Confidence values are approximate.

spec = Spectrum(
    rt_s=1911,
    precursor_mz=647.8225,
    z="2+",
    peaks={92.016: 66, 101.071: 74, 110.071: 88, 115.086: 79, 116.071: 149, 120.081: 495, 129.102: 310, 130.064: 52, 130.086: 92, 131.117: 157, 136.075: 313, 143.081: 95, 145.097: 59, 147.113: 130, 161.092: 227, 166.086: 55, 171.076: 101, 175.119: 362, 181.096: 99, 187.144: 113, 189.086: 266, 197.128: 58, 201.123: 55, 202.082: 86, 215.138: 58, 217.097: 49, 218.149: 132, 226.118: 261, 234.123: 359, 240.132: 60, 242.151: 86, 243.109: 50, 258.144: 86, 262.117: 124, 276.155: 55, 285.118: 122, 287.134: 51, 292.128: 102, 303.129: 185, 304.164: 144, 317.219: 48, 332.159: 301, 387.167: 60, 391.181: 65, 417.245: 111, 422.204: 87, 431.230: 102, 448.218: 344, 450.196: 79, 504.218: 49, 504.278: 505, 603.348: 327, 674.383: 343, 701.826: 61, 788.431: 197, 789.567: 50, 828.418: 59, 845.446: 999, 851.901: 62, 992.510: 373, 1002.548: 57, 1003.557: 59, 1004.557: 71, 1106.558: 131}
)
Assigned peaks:
  175.119 y_1
  304.164 y_2
  417.245 y_3
  504.278 y_4
  603.348 y_5
  674.383 y_6
  788.431 y_7
  845.446 y_8
  992.510 y_9
  1106.558 y_10
  189.086 b_2
  303.129 b_3
  450.196 b_4
  287.134 y_2-NH3
  828.418 y_8-NH3
  171.076 b_2-H2O
  285.118 b_3-H2O
  161.092 a_2
  422.204 a_4
  201.123 SL internal
  202.082 SN internal
  234.123 NF-CO internal
  240.132 AVS-H2O internal
  243.109 GNA internal
  258.144 AVS internal
  262.117 NF internal
  120.081 imm F
Candidate sequences:
* TSNFGNAVSLER | 99%
PTMs: none
Bonds covered: 10 of 11
Protein match: Large ribosomal subunit protein eL22 (LOC103516826, A0A3Q0J8X7)
Organism: Diaphorina citri

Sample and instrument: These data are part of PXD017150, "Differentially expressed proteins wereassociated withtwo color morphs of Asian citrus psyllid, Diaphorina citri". The sample was obtained from Diaphorina citri. Digestion: trypsin. Which instrument? Q Exactive.